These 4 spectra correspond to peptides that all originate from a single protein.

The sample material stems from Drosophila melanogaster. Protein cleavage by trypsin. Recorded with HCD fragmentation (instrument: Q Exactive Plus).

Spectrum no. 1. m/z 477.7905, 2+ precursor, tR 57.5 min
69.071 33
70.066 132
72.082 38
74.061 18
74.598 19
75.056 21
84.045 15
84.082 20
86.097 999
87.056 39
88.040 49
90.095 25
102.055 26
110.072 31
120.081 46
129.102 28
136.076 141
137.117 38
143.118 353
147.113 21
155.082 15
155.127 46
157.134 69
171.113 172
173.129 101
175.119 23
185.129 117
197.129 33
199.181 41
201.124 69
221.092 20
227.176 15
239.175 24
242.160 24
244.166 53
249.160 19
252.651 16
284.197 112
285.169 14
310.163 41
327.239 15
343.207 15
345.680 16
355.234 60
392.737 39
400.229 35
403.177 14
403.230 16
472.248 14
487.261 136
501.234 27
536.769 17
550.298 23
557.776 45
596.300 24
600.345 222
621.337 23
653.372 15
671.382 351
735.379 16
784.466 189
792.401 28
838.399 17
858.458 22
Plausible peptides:
  GIIALSGTSK(+8), confident
Peak assignments: 86.097 = imm L/I, 143.118 = a2, 671.382 = y7, 600.345 = y6, 784.466 = y8, 171.113 = b2, 487.261 = y5, 185.129 = internal-IA, 284.197 = b3, 173.129 = internal-LS-CO, 201.124 = internal-LS, 157.134 = internal-IA-CO, 355.234 = b4, 155.127 = y1, 199.181 = internal-II-CO, 392.737 = y8++, 137.117 = y1-H2O, 400.229 = y4, 242.160 = y2, 74.061 = imm T, 327.239 = a4, 227.176 = internal-II, 343.207 = y3, 653.372 = y7-H2O

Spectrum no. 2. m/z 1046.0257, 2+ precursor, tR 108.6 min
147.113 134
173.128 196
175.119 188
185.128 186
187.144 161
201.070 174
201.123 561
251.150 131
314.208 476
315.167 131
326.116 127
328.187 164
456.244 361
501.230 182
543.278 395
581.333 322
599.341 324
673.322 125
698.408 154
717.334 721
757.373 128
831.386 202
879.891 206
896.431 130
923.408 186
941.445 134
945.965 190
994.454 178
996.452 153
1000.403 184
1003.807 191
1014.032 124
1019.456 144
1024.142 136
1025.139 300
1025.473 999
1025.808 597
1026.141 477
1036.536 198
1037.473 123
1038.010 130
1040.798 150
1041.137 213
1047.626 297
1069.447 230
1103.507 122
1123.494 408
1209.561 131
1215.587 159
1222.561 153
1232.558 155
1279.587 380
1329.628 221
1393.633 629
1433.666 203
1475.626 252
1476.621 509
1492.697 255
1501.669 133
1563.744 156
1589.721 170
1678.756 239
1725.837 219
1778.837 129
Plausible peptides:
  TVLVDAVNGVEYSASFM(ox)HK(+8), confident
Peak assignments: 1393.633 = y12, 201.123 = b2, 314.208 = b3, 1123.494 = y9, 1279.587 = y11, 599.341 = b6, 581.333 = b6-H2O, 1492.697 = y13, 1678.756 = y15, 1329.628 = y12-CH4SO, 831.386 = y7, 173.128 = a2, 945.965 = y17++, 994.454 = y8, 328.187 = internal-LVD, 1215.587 = y11-CH4SO, 1563.744 = y14, 698.408 = b7, 1222.561 = y10, 673.322 = y5

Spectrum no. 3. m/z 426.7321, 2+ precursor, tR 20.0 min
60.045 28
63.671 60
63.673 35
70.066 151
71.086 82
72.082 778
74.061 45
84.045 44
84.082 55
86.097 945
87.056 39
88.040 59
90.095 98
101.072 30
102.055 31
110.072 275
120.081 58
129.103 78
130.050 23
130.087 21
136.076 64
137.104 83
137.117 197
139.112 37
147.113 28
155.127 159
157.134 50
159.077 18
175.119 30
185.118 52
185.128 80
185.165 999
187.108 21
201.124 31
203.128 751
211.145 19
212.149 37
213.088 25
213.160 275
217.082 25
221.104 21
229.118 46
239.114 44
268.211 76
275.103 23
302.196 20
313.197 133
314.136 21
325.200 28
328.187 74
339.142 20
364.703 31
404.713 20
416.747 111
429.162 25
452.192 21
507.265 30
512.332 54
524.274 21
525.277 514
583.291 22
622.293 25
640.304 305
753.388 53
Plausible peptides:
  VIDPDTGK(+8), confident
Peak assignments: 185.165 = a2, 86.097 = imm L/I, 72.082 = imm V, 525.277 = y5, 640.304 = y6, 213.160 = b2, 137.117 = y1-H2O, 155.127 = y1, 70.066 = imm P, 313.197 = y3, 328.187 = b3, 88.040 = imm D, 753.388 = y7, 229.118 = internal-ID, 74.061 = imm T, 212.149 = y2, 201.124 = internal-ID-CO, 507.265 = y5-H2O, 622.293 = y6-H2O, 213.088 = internal-DP, 217.082 = internal-DT, 429.162 = internal-DPDT, 314.136 = internal-PDT, 159.077 = internal-TG

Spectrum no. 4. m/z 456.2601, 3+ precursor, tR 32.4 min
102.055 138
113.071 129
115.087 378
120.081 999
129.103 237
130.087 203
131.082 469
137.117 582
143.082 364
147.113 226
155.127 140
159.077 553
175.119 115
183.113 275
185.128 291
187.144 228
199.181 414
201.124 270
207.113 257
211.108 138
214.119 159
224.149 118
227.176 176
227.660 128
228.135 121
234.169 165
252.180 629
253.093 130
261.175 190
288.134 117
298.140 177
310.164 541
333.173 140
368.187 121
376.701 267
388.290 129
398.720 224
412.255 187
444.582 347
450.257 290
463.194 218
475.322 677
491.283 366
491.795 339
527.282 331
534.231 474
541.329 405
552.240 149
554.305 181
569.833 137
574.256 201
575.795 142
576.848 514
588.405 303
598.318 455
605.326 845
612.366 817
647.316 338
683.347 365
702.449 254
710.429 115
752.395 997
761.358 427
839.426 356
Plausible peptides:
  EVDHAINLSK(+8)PK(+8), confident
Peak assignments: 475.322 = y4, 252.180 = y2, 137.117 = y1-H2O, 534.231 = b5-H2O, 598.318 = b11-NH3++, 761.358 = b7-H2O, 647.316 = b6-H2O, 588.405 = y5, 450.257 = precursor-H2O+++, 201.124 = a2, 702.449 = y6, 463.194 = b4-H2O, 412.255 = internal-AINL, 234.169 = y2-H2O, 552.240 = b5, 155.127 = y1, 102.055 = a1, 211.108 = b2-H2O, 569.833 = y10++, 388.290 = y3

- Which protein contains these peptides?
  Luciferin 4-monooxygenase (Dmel\CG6178, Q9VCC6).

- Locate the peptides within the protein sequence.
  TVLVDAVNGVEYSASFMHK (42-60), EVDHAINLSKPK (115-126), GIIALSGTSK (150-159), VIDPDTGK (372-379).

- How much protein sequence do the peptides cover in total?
  Out of 544 residues, 49; that is 9%.